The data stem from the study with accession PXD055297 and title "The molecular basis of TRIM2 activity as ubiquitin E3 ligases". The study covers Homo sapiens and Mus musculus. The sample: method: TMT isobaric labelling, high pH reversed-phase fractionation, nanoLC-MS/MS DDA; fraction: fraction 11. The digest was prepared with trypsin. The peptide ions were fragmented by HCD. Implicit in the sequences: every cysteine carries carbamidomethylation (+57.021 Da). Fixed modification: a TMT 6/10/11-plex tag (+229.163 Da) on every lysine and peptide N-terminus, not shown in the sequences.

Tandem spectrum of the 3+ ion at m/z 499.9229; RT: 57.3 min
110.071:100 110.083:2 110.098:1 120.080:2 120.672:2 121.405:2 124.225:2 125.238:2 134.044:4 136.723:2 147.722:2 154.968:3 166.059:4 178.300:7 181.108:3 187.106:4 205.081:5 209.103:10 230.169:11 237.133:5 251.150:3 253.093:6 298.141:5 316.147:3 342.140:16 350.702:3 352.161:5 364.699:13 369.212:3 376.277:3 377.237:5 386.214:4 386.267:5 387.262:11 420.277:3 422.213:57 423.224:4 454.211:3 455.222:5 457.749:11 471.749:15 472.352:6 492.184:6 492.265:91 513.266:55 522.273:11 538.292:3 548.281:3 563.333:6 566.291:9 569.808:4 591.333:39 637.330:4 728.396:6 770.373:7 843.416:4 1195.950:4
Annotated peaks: [(134.044, "y1 +D"), (205.081, "y2 +A"), (342.140, "y3 +H"), (455.222, "y4 +L"), (770.373, "y7 +DVT"), (454.211, "y8(2+) +H"), (377.237, "b1 +F"), (492.265, "b2 +D"), (591.333, "b3 +V"), (728.396, "b4 +H"), (364.699, "b4(2+)"), (843.416, "b5 +D"), (422.213, "b5(2+)"), (471.749, "b6(2+) +V"), (522.273, "b7(2+) +T"), (637.330, "y6-18"), (513.266, "b7-18(2+)"), (569.808, "b8-18(2+)"), (563.333, "a3"), (181.108, "internal HA-28"), (209.103, "internal HA"), (237.133, "internal VH"), (251.150, "internal LH"), (253.093, "internal HD"), (298.141, "internal DVT-18"), (316.147, "internal DVT"), (352.161, "internal DVH"), (110.071, "immonium H"), (120.080, "immonium F"), (230.169, "cleaved tag")]
Top candidate: FDVHDVTLHAD
Confidence: confident
Mass error: +0.4 ppm | Order taken from the database: none